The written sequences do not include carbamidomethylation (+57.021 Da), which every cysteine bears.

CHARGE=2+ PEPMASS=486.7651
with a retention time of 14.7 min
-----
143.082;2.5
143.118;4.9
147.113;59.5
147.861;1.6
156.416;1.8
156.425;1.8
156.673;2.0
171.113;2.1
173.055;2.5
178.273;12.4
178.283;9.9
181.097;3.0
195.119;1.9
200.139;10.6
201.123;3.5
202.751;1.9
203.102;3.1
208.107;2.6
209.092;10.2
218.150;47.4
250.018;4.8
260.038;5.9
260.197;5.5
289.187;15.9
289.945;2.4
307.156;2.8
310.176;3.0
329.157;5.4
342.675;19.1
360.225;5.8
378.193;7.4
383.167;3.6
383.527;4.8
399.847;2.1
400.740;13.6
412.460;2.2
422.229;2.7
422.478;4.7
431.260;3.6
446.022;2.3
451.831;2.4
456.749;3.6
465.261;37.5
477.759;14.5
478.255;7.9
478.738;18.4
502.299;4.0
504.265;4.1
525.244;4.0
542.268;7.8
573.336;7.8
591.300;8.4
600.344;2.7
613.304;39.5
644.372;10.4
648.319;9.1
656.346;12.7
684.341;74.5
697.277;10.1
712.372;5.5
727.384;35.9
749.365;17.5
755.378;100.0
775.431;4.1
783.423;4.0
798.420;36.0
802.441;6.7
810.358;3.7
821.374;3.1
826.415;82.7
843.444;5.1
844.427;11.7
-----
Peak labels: no assignments
Candidate sequences: no reliable match
Measured neutral mass: 971.516 Da

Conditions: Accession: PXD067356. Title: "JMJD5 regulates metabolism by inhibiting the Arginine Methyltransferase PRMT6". The study covers Homo sapiens and Mus musculus. Conditions of this sample: genotype: JMJD5 wild type. Proteins were cut into peptides with trypsin. Tandem mass spectra were obtained on Orbitrap Fusion Lumos by means of HCD fragmentation.